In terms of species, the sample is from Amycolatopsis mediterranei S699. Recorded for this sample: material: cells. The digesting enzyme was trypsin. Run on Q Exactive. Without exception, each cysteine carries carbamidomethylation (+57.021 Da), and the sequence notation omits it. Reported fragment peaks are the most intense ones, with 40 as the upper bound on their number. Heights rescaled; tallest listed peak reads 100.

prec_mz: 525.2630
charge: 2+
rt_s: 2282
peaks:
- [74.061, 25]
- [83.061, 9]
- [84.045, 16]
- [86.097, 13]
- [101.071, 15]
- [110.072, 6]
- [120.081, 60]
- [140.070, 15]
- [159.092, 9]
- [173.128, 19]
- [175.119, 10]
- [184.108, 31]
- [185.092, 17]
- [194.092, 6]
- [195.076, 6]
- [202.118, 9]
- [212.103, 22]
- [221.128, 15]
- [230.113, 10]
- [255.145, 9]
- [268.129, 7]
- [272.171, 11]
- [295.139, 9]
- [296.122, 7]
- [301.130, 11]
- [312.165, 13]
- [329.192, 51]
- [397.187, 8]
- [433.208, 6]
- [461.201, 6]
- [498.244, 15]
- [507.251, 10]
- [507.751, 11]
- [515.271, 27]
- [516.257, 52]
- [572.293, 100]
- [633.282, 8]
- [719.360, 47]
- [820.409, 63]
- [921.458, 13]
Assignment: QTTFGWGPR, probability 99%
Molecular formula: C48H68N14O13
Mass error: +2.3 ppm
Intensity explained: 75%
Bond coverage: 8 of 8
From protein: Glucose-6-phosphate isomerase (RAM_14265, A0A9R0NVF2)
Species: Amycolatopsis mediterranei
Measured neutral mass: 1048.511 Da
Identified fragments:
| m/z | ion |
|---|---|
| 572.293 | y5 |
| 820.409 | y7 |
| 120.081 | imm. F |
| 516.257 | precursor-H2O++ |
| 329.192 | y3 |
| 719.360 | y6 |
| 515.271 | y4 |
| 74.061 | imm. T |
| 212.103 | b2-H2O |
| 84.045 | imm. Q-NH3 |
| 101.071 | a1 |
| 498.244 | y4-NH3 |
| 312.165 | y3-NH3 |
| 921.458 | y8 |
| 272.171 | y2 |
| 301.130 | internal-GWG |
| 175.119 | y1 |
| 230.113 | b2 |
| 202.118 | a2 |
| 255.145 | y2-NH3 |
| 159.092 | imm. W |
| 461.201 | b4-NH3 |